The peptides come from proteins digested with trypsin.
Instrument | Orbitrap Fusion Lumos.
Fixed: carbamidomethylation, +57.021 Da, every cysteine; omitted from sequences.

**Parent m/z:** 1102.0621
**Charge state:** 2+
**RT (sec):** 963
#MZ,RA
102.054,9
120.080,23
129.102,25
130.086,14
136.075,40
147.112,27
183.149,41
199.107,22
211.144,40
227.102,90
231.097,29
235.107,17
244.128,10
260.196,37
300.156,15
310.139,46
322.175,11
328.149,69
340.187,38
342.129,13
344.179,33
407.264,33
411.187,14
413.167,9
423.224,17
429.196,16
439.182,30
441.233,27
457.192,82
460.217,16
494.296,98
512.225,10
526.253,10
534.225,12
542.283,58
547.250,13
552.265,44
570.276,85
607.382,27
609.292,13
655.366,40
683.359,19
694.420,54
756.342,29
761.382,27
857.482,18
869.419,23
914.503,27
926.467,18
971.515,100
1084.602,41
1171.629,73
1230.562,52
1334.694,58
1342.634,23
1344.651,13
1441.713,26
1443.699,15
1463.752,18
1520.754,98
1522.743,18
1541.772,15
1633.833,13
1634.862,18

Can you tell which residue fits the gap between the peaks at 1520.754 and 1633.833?
Gap 113.079: leucine or isoleucine (L/I), residue mass 113.084.

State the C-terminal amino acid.
Lysine (K)

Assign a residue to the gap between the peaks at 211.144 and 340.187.
They sit 129.043 apart, and that matches glutamate (E) (residue mass 129.043).

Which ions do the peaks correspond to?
[(102.054, "immonium E"), (120.080, "immonium F"), (129.102, "y1-H2O"), (130.086, "y1-NH3"), (136.075, "immonium Y"), (147.112, "y1"), (183.149, "a2"), (199.107, "internal PE-CO"), (211.144, "b2"), (227.102, "internal PE"), (231.097, "internal ET"), (235.107, "internal SF"), (260.196, "y2"), (300.156, "internal ELG"), (310.139, "internal PET-H2O"), (322.175, "b3-H2O"), (328.149, "internal PET"), (340.187, "b3"), (344.179, "internal TEL"), (407.264, "y3"), (423.224, "b4-H2O"), (429.196, "internal ELGE"), (441.233, "b4"), (457.192, "internal PETE"), (494.296, "y4"), (542.283, "a5"), (552.265, "b5-H2O"), (570.276, "b5"), (607.382, "y5"), (655.366, "a6"), (683.359, "b6"), (694.420, "y6"), (857.482, "y7"), (869.419, "b8"), (914.503, "y8"), (971.515, "y9"), (1084.602, "y10"), (1171.629, "y11"), (1334.694, "y12"), (1463.752, "y13"), (1520.754, "y14"), (1633.833, "y15")]

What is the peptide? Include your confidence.
LPETELGEYSLGGYSISFLK - high